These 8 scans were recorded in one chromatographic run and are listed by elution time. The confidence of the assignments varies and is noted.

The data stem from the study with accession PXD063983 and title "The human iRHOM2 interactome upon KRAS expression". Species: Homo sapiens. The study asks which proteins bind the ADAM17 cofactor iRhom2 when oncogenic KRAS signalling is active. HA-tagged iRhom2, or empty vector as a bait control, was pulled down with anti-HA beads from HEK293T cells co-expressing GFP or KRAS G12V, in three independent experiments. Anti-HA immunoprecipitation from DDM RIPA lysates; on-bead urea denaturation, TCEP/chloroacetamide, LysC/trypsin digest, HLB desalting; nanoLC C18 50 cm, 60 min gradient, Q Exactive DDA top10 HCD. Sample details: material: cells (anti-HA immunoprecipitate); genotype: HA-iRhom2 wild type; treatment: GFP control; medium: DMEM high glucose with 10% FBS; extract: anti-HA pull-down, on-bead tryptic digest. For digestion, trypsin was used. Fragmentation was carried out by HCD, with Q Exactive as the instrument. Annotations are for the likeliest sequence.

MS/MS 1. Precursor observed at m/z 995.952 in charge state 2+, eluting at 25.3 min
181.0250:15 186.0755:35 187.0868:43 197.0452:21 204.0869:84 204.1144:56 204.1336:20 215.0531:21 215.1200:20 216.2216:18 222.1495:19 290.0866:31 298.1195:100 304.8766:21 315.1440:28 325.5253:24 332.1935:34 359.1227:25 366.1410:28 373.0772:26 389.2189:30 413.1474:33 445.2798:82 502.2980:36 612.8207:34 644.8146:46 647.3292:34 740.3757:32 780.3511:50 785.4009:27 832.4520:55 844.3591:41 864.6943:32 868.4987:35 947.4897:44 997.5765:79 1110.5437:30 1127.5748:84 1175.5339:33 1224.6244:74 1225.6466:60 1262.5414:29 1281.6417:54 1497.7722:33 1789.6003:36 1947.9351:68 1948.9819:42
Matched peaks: 204.1336 = y(1) +K[Carbamidomethyl], 332.1935 = y(2) +Q, 389.2189 = y(3) +G, 502.2980 = y(4) +L, 832.4520 = y(7) +KSD, 947.4897 = y(8) +D, 644.8146 = y(11)++ +PPM[Oxidation], 315.1440 = b(2) +WQ, 1127.5748 = y(10)-CH4SO, 1224.6244 = y(11)-CH4SO, 1281.6417 = y(12)-CH4SO, 298.1195 = b(2)-NH3, 413.1474 = b(3)-NH3, 359.1227 = internal QDD
Assignment: WQDDTGPPM[Oxidation]DKSDLGQK[Carbamidomethyl]
Assignment confidence: very weak, 20%
Alternatives: WQDDTGPPM[Oxidation]DK[Carbamidomethyl]SDLGQK, very weak, 15%; something unlisted, moderate, 65%
Precursor neutral mass: 1989.889 Da

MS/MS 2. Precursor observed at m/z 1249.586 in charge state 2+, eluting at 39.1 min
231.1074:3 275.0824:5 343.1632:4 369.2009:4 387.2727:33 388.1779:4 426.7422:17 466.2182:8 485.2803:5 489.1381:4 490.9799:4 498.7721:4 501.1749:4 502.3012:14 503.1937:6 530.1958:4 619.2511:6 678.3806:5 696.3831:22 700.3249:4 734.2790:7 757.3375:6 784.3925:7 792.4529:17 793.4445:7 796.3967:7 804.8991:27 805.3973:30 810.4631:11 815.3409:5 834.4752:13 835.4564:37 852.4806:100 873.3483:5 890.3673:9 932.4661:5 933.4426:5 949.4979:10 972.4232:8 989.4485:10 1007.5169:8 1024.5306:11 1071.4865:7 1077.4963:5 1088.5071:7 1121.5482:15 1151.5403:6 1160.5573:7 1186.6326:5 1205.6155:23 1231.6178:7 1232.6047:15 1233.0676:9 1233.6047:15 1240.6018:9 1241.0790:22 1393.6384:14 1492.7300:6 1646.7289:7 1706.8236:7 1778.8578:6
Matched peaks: 387.2727 = y(3) +VIR, 502.3012 = y(4) +D, 852.4806 = y(7) +GHR, 1024.5306 = y(9) +GN[Deamidated], 804.8991 = y(14)++, 388.1779 = b(5), 890.3673 = b(9), 989.4485 = b(10) +V, 1088.5071 = b(11) +V, 485.2803 = y(4)-NH3, 834.4752 = y(7)-H2O, 835.4564 = y(7)-NH3, 949.4979 = y(8)-H2O, 1007.5169 = y(9)-NH3, 1232.6047 = y(11)-H2O, 1233.6047 = y(11)-NH3, 1393.6384 = y(12)-NH3, 796.3967 = y(14)-NH3++, 530.1958 = b(6)-H2O, 757.3375 = b(8)-H2O, 873.3483 = b(9)-NH3, 972.4232 = b(10)-NH3, 1071.4865 = b(11)-NH3, 1241.0790 = precursor-NH3++, 275.0824 = internal C[Carbamidomethyl]N, 343.1632 = internal NID, 466.2182 = internal N[Deamidated]GHR, 503.1937 = internal C[Carbamidomethyl]NID, 805.3973 = y(14)++ isotope
Assignment: GVSGSC[Carbamidomethyl]NIDVVC[Carbamidomethyl]PEGN[Deamidated]GHRDVIR
Assignment confidence: strong, 90%
Theoretical neutral mass: 2497.1438 Da | Source protein: Lysyl endopeptidase (Q7M135) | Precursor neutral mass: 2497.157 Da | Residues the ladder does not order: G1-S5, C6-D9, C12-E14, G15-N16, G17-R19, V21-R23

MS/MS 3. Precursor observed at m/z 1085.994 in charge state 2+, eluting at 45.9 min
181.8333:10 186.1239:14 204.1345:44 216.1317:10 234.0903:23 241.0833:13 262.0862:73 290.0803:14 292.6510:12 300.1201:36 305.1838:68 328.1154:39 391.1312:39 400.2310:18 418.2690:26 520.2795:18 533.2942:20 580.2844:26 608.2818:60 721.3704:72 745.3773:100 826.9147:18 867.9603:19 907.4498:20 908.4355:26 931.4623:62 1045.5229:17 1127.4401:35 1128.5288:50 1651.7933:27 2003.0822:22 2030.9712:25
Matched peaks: no assignments
Assignment: unassigned
Precursor neutral mass: 2169.973 Da

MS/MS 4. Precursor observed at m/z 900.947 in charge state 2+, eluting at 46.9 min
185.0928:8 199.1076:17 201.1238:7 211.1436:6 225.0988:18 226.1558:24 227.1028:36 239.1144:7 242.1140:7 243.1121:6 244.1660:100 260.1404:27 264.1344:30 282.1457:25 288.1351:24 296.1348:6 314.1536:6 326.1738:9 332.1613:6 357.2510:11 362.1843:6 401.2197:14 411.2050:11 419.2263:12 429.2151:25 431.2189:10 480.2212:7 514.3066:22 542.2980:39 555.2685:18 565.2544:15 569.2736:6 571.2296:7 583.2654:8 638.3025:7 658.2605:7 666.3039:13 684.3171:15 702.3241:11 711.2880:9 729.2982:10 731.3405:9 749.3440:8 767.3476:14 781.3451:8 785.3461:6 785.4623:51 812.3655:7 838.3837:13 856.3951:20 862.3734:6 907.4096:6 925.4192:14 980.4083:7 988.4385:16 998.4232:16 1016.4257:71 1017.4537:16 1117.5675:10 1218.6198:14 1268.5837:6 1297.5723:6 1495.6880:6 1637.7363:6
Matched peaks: 244.1660 = y(2) +PK, 357.2510 = y(3) +L, 785.4623 = y(7), 1117.5675 = y(10) +TAC[Carbamidomethyl], 1218.6198 = y(11) +T, 288.1351 = b(2) +TW, 583.2654 = b(5) +AAH[Oxidation], 684.3171 = b(6) +T, 856.3951 = b(8) +TA, 1016.4257 = b(9) +C[Carbamidomethyl], 1297.5723 = b(12) +PPS, 226.1558 = y(2)-H2O, 565.2544 = b(5)-H2O, 666.3039 = b(6)-H2O, 767.3476 = b(7)-H2O, 838.3837 = b(8)-H2O, 998.4232 = b(9)-H2O, 260.1404 = a(2), 555.2685 = a(5), 988.4385 = a(9), 185.0928 = internal PS, 211.1436 = internal LP, 225.0988 = internal AH[Oxidation], 264.1344 = internal PPS-H2O, 282.1457 = internal PPS, 296.1348 = internal AAH[Oxidation], 332.1613 = internal PSF, 429.2151 = internal PPSF, 542.2980 = internal PPSFL
Assignment: TWAAH[Oxidation]TTAC[Carbamidomethyl]PPSFLPK
Assignment confidence: moderate, 65%
Alternatives: TW[Oxidation]AAHTTAC[Carbamidomethyl]PPSFLPK, very weak, 5%; something unlisted, very weak, 30%
Precursor neutral mass: 1799.879 Da

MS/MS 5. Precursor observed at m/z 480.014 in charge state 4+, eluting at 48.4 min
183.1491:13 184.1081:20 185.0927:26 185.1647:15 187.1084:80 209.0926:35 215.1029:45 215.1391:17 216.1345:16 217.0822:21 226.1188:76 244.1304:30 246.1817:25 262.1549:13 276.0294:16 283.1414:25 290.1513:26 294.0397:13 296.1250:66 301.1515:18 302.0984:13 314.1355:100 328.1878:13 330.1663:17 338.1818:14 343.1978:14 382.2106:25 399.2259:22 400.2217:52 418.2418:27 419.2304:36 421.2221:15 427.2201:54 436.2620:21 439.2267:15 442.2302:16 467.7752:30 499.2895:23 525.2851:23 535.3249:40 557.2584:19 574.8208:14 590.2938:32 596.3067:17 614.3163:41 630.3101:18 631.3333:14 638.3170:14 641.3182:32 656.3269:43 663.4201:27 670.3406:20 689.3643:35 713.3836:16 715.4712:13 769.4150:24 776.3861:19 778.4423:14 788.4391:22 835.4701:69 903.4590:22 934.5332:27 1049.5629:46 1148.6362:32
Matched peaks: 246.1817 = y(2) +VK, 436.2620 = y(3) +W[Trp->Kynurenin], 535.3249 = y(4) +V, 663.4201 = y(5) +K, 778.4423 = y(6) +D, 835.4701 = y(7) +G, 418.2418 = y(7)++, 934.5332 = y(8) +V, 467.7752 = y(8)++, 1049.5629 = y(9) +D, 525.2851 = y(9)++, 1148.6362 = y(10) +V, 574.8208 = y(10)++, 215.1029 = b(2) +VD, 343.1978 = b(3) +K, 656.3269 = b(6) +PSE, 769.4150 = b(7) +I, 419.2304 = y(3)-NH3, 638.3170 = b(6)-H2O, 187.1084 = a(2), 296.1250 = internal PSE-H2O, 301.1515 = internal GDK, 314.1355 = internal PSE, 328.1878 = internal IVD, 330.1663 = internal SEI, 400.2217 = internal VGDK, 427.2201 = internal PSEI, 442.2302 = internal KPSE, 641.3182 = internal PSEIVD
Assignment: VDKPSEIVDVGDKVW[Trp->Kynurenin]VK
Assignment confidence: strong, 90%
Theoretical neutral mass: 1916.0255 Da | Source protein: Zinc finger CCHC domain-containing protein 17 (ZCCHC17, Q9NP64) | Precursor neutral mass: 1916.027 Da | Residues the ladder does not order: V1-D2, P4-E6, V16-K17

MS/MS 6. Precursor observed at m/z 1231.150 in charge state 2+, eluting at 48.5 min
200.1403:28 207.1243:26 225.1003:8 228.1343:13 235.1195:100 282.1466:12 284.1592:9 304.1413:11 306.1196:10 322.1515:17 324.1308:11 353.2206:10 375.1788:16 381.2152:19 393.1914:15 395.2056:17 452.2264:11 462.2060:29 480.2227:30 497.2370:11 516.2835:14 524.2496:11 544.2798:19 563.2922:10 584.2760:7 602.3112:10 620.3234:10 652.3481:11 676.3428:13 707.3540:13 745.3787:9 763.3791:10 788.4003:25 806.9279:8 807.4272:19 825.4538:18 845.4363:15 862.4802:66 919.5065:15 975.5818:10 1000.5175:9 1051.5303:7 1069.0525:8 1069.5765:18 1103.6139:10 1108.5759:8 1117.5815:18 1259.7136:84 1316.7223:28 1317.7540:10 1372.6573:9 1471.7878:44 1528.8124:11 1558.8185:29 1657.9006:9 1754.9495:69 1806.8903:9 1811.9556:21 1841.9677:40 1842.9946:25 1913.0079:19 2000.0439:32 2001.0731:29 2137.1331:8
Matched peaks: 395.2056 = y(3) +YGR, 524.2496 = y(4) +E, 652.3481 = y(5) +K, 862.4802 = y(7) +PL, 1103.6139 = y(9) +QI, 1259.7136 = y(11) +GV, 1471.7878 = y(13) +PD, 1558.8185 = y(14) +S, 1657.9006 = y(15) +V, 1754.9495 = y(16) +P, 1841.9677 = y(17) +S, 1913.0079 = y(18) +A, 2000.0439 = y(19) +S, 1000.5175 = y(19)++, 2137.1331 = y(20) +H, 1069.0525 = y(20)++, 1117.5815 = y(21)++ +P, 228.1343 = b(2) +[Carbamidomethyl]-GI, 620.3234 = b(6), 707.3540 = b(7) +S, 544.2798 = b(11)++, 845.4363 = y(7)-NH3, 1108.5759 = y(21)-H2O++, 602.3112 = b(6)-H2O, 200.1403 = a(2), 207.1243 = internal PH-CO, 225.1003 = internal HS, 235.1195 = internal PH, 284.1592 = internal SPV, 304.1413 = internal PHS-H2O, 322.1515 = internal PHS, 381.2152 = internal PVSP, 393.1914 = internal PHSA, 480.2227 = internal PHSAS, 497.2370 = internal PDGVQ
Assignment: [Carbamidomethyl]-GIPHSASPVSPDGVQIPLKEYGR
Assignment confidence: moderate, 65%
Alternatives: something unlisted, very weak, 35%
Precursor neutral mass: 2460.285 Da

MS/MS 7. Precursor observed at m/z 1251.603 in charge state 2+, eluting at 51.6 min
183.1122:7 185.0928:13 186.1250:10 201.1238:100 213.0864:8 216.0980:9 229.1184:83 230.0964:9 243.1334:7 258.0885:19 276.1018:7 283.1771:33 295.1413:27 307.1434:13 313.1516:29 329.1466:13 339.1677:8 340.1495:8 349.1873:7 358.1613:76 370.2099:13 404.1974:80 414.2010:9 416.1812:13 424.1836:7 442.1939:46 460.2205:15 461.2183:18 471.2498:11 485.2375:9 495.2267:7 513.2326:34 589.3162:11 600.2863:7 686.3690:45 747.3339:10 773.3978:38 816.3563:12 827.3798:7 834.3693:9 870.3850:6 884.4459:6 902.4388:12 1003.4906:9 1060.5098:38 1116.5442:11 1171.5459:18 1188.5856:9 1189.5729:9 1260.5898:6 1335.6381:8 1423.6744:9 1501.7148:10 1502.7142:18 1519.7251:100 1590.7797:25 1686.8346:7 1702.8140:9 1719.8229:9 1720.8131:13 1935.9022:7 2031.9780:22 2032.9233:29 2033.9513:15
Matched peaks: 307.1434 = y(2) +C[Carbamidomethyl]K, 404.1974 = y(3) +P, 589.3162 = y(4) +K[Carbamidomethyl], 686.3690 = y(5) +P, 773.3978 = y(6) +S, 902.4388 = y(7) +E, 1003.4906 = y(8) +T, 1060.5098 = y(9) +G, 1188.5856 = y(10) +Q, 1335.6381 = y(11) +F, 1519.7251 = y(13) +PS, 1590.7797 = y(14) +A, 1719.8229 = y(15) +E, 2031.9780 = y(18) +PSQ, 229.1184 = b(2) +DL, 358.1613 = b(3) +E, 471.2498 = b(4) +L, 884.4459 = y(7)-H2O, 1171.5459 = y(10)-NH3, 1501.7148 = y(13)-H2O, 1502.7142 = y(13)-NH3, 340.1495 = b(3)-H2O, 201.1238 = a(2), 185.0928 = internal PS, 216.0980 = internal SQ, 243.1334 = internal LE, 283.1771 = internal PK[Carbamidomethyl], 295.1413 = internal PSQ-H2O, 313.1516 = internal PSQ, 329.1466 = internal QEA, 370.2099 = internal SPK[Carbamidomethyl], 416.1812 = internal SQEA, 442.1939 = internal PSQE, 460.2205 = internal PSFQ, 513.2326 = internal PSQEA, 1720.8131 = y(15) isotope
Assignment: DLELPSQEAPSFQGTESPK[Carbamidomethyl]PC[Carbamidomethyl]K
Assignment confidence: moderate, 75%
Alternatives: something unlisted, very weak, 25%
Precursor neutral mass: 2501.191 Da

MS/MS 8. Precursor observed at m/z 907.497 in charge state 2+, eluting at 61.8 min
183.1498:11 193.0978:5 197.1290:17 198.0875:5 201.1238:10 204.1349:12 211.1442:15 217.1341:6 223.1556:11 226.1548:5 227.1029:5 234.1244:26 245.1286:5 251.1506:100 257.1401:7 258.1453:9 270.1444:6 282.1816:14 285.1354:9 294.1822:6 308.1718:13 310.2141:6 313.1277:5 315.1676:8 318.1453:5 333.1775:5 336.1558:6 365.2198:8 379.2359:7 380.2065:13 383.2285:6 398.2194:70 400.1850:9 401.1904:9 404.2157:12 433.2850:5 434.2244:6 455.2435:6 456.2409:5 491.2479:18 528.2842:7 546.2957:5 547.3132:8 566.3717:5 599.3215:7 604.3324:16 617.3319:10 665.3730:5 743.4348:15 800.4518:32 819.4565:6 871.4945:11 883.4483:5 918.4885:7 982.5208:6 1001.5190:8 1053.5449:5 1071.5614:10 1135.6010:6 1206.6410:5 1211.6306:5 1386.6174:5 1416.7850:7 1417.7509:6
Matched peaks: 204.1349 = y(1) +K[Carbamidomethyl], 333.1775 = y(2) +E, 404.2157 = y(3) +A, 491.2479 = y(4) +S, 604.3324 = y(5) +I, 800.4518 = y(7) +PV, 871.4945 = y(8) +A, 1135.6010 = y(10) +TY, 1206.6410 = y(11) +A, 1416.7850 = y(13) +PL, 251.1506 = b(2) +IH, 398.2194 = b(3) +F, 315.1676 = y(2)-H2O, 380.2065 = b(3)-H2O, 223.1556 = a(2), 183.1498 = internal PL-CO, 197.1290 = internal PV, 201.1238 = internal IS, 211.1442 = internal PL, 217.1341 = internal FP-CO, 245.1286 = internal FP, 257.1401 = internal HF-CO, 282.1816 = internal PLA, 285.1354 = internal HF, 310.2141 = internal PVI, 318.1453 = internal ATY-H2O, 336.1558 = internal ATY, 383.2285 = internal PLAT, 546.2957 = internal PLATY, 617.3319 = internal PLATYA
Assignment: IHFPLATYAPVISAEK[Carbamidomethyl]
Assignment confidence: moderate, 75%
Alternatives: something unlisted, very weak, 25%
Precursor neutral mass: 1812.979 Da